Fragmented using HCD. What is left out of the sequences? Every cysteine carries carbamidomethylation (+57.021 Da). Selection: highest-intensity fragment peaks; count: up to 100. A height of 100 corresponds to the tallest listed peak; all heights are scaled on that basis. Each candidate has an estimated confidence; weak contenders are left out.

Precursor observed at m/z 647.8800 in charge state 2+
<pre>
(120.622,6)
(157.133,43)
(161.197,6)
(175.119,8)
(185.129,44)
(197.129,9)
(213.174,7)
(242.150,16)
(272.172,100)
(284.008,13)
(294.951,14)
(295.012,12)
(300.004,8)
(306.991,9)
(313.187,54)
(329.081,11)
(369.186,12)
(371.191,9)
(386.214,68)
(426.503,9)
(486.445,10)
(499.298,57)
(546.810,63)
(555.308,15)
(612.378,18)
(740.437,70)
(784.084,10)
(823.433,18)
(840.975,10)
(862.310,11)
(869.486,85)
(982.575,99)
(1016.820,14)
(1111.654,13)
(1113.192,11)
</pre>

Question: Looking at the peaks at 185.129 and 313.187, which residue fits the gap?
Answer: The gap comes to 128.058. The residue that fits is glutamine (Q), residue mass 128.059.

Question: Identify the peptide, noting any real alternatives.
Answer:
1. ALQLEQLLNPR (0.99)

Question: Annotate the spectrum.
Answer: a2 at 157.133; y1 at 175.119; b2 at 185.129; internal LQ at 242.150; y2 at 272.172; b3 at 313.187; y3-NH3 at 369.186; internal QLE at 371.191; y3 at 386.214; y4 at 499.298; y9-H2O++ at 546.810; b5 at 555.308; y5 at 612.378; y6 at 740.437; y7 at 869.486; y8 at 982.575

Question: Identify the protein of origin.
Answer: Protein AATF (AATF, Q9NY61), residues 8 to 18.

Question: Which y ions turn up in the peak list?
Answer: y1, y2, y3, y4, y5, y6, y7 and y8.

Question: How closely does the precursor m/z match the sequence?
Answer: A theoretical m/z of 647.8775 puts the error at +3.8 ppm.